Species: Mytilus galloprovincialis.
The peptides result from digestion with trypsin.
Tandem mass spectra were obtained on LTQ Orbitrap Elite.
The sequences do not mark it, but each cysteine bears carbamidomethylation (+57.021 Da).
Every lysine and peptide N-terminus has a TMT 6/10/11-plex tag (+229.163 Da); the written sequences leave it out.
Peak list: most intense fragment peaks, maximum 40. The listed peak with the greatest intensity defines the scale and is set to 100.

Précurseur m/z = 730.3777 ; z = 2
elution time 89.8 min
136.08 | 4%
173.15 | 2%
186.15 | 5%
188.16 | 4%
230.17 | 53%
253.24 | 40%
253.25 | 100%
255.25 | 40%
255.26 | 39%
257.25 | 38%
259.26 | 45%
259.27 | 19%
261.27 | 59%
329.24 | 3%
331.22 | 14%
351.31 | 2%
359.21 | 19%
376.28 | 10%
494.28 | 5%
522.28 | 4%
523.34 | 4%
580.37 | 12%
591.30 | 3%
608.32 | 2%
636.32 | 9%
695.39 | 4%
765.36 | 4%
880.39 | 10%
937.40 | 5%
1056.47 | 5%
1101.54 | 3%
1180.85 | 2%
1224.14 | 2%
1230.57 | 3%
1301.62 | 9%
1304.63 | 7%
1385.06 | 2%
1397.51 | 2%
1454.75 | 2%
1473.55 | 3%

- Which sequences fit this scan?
  EYNEDGFK
Match confidence: 99%

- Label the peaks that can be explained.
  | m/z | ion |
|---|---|
| 230.17 | whole tag |
| 359.21 | b1 |
| 331.22 | a1 |
| 580.37 | y3 |
| 376.28 | y1 |
| 880.39 | b5 |
| 636.32 | b3 |
| 494.28 | a2 |
| 937.40 | b6 |
| 695.39 | y4 |
| 522.28 | b2 |
| 136.08 | Imm-Y |
| 523.34 | y2 |
| 765.36 | b4 |
| 1101.54 | y7 |
| 608.32 | a3 |

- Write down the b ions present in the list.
  b1, b2, b3, b4, b5 and b6.

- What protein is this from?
  Centractin (MGAL_10B091562, A0A8B6FXI7), residues 362 to 369.

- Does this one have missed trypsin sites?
  None.